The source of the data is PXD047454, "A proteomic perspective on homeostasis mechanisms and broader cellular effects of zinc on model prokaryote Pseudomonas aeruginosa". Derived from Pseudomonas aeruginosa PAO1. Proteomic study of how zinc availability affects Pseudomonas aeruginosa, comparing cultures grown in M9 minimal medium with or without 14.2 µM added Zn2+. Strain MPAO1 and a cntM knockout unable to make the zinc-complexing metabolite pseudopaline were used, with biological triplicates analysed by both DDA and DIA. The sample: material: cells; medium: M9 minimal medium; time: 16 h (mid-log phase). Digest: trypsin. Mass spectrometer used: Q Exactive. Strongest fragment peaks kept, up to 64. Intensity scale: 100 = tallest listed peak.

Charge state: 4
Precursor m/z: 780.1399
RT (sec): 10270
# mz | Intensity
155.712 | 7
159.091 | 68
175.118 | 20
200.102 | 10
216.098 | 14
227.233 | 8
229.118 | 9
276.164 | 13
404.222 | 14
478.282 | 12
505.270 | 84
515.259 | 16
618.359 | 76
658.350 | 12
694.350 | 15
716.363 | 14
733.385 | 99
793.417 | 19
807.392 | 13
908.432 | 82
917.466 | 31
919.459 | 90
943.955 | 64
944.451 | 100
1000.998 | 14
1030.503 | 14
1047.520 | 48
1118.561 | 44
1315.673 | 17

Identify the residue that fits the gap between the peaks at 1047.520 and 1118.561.
The spacing of 71.041 matches alanine (A), whose residue mass is 71.037.

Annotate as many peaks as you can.
159.091: imm W, 175.118: y1, 200.102: AQ internal, 229.118: DI internal, 276.164: y2, 404.222: y3, 478.282: b5, 505.270: y4, 515.259: y8-H2O^2+, 618.359: y5, 694.350: b7, 716.363: y6-NH3, 733.385: y6, 793.417: b8, 908.432: b18^2+, 919.459: y7, 943.955: b19^2+, 944.451: b19^2+ isotope, 1030.503: y8-NH3, 1047.520: y8, 1118.561: y9

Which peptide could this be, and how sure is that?
1) GGLLHTDVPTVHSPSMADAIAQWDITQTR: 0.99

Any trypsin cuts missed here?
None.

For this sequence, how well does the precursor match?
Compared with the calculated m/z (780.1410), the error amounts to -1.4 ppm.

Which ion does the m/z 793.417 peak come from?
The ion b8 accounts for m/z 793.417: the first 8 residues (GGLLHTDV), charge 1+.